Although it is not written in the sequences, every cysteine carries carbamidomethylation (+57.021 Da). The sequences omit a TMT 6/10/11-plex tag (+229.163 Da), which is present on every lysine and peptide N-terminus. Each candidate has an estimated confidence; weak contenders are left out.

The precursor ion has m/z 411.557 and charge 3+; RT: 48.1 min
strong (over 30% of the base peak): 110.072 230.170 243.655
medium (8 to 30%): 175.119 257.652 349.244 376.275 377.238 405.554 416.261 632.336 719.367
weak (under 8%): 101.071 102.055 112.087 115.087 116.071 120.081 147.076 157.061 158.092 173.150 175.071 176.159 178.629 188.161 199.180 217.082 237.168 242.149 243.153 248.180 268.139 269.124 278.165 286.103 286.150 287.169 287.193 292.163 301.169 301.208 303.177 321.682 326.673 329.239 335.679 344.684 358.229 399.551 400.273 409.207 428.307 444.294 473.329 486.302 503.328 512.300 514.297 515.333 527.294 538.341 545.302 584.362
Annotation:
m/z 110.07: imm. H
m/z 230.17: tag ion
m/z 377.24: b1
m/z 175.12: y1
m/z 257.65: b2++
m/z 632.34: y5
m/z 416.26: y3
m/z 349.24: a1
m/z 405.55: precursor-H2O+++
m/z 719.37: y6
m/z 303.18: y2
m/z 545.30: y4
m/z 514.30: b2
m/z 286.15: y2-NH3
m/z 301.17: b3++
m/z 120.08: imm. F
m/z 335.68: b4-H2O++
m/z 102.06: imm. E
m/z 292.16: b3-H2O++
m/z 158.09: y1-NH3
m/z 486.30: a2
m/z 101.07: imm. Q
m/z 217.08: int SE
m/z 157.06: int SS-H2O
m/z 147.08: int SS-CO
m/z 112.09: imm. R-NH3
m/z 409.21: b5++
m/z 527.29: y4-H2O
m/z 175.07: int SS
m/z 344.68: b4++
m/z 242.15: int IQ
Peptide call: FHSSEIQR [0.99]
PTMs: only the fixed ones; Molecular formula: C51[13C]4H86N15[15N]O16; Calculated monoisotopic mass: 1231.6512 Da; Bond coverage: 7 of 7; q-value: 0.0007; From protein: Amyloid beta precursor like protein 1 (APLP1, A0A8P0SC03); Protein positions: 702-709; Precursor neutral mass: 1231.649 Da; Peptide ends: one end was not made by the enzyme; Order not shown by the fragments: none

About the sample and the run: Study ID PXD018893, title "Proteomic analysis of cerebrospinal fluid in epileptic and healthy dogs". The sample was prepared from Canis lupus familiaris. Experimental condition: material: cerebrospinal fluid. Proteins were subjected to digestion with trypsin. Instrument = Q Exactive Plus.